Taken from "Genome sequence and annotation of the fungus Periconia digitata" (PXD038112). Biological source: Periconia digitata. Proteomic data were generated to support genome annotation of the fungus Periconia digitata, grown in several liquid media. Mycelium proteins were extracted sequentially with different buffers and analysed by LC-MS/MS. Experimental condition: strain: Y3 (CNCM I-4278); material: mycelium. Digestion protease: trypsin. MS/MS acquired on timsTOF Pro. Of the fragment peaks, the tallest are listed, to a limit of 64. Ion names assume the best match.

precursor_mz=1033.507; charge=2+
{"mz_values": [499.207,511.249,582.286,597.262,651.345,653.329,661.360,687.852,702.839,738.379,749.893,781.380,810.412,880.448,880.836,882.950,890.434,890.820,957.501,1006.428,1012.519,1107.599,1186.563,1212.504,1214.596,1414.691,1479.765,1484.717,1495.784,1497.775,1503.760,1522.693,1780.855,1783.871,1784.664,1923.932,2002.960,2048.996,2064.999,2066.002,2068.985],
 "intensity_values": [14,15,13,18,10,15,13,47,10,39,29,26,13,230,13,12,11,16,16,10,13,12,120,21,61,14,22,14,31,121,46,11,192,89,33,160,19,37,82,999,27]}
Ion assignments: 511.25 int PVQDA; 582.29 b6+; 781.38 b9+; 880.45 b10+; 1186.56 y10+; 1484.72 y14+; 1923.93 y18+; 2066.00 prec+
Call: AAPVQDAGAVPDDQLNTDLR
Probability: 0.80
Neutral mass: 2064.999 Da